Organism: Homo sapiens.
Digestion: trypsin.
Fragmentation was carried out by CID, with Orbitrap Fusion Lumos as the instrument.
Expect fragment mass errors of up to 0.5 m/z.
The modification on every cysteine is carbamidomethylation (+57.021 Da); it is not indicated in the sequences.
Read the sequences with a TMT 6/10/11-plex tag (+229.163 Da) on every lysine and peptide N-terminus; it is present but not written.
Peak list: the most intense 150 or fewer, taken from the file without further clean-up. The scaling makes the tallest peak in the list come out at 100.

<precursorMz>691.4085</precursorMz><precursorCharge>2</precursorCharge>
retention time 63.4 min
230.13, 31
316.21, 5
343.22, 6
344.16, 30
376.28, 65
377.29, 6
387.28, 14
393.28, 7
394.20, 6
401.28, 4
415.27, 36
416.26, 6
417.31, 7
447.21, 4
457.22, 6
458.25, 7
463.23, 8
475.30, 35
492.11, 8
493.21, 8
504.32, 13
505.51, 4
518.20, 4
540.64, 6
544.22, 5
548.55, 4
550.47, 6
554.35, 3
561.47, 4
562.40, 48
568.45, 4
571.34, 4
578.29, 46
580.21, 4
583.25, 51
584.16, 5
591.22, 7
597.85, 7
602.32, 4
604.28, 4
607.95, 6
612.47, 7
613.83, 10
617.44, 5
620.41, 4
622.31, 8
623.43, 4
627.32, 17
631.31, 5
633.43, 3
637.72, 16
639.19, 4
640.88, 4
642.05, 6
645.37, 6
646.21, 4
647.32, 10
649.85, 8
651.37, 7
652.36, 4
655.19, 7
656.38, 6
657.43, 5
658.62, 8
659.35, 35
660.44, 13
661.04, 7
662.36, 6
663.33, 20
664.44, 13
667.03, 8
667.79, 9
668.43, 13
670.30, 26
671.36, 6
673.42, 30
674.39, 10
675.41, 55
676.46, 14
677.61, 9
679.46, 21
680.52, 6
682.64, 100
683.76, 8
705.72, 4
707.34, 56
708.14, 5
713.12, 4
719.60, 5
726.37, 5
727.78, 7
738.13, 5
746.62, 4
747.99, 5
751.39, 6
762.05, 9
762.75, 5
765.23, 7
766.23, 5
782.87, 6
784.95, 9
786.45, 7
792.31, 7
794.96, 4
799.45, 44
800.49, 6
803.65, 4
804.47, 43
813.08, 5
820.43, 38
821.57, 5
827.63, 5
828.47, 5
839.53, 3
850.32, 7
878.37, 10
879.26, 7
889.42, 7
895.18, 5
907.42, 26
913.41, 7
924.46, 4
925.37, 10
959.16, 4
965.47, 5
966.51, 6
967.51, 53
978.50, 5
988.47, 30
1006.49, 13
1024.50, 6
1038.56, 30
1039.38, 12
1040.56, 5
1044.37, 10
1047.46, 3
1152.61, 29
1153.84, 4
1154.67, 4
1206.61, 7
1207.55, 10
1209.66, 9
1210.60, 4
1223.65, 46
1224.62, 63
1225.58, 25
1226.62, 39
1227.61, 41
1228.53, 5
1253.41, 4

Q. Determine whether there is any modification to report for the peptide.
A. None.

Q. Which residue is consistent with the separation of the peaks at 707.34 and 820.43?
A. The gap comes to 113.09. The residue that fits is leucine or isoleucine (L/I), residue mass 113.08.

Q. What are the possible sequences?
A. NAYELSVK (almost certain)

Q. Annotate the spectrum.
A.
mz,ion
376.28,y1 +K
475.30,y2 +V
562.40,y3 +S
675.41,y4 +L
804.47,y5 +E
967.51,y6 +Y
1038.56,y7 +A
344.16,b1 +N
415.27,b2 +A
578.29,b3 +Y
707.34,b4 +E
820.43,b5 +L
907.42,b6 +S
1006.49,b7 +V
458.25,y2-NH3
786.45,y5-H2O
889.42,b6-H2O
988.47,b7-H2O
316.21,a1
387.28,a2
682.64,parent-H2O^2+
377.29,y1 13C
416.26,b2 13C
676.46,y4 13C
821.57,b5 13C
1039.38,y7 13C

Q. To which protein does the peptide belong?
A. SURP and G-patch domain-containing protein 2 (SUGP2, Q8IX01), residues 448 to 455.

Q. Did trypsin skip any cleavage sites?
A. Zero missed sites.

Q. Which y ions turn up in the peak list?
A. y1, y2, y3, y4, y5, y6 and y7.

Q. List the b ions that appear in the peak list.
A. b1, b2, b3, b4, b5, b6 and b7.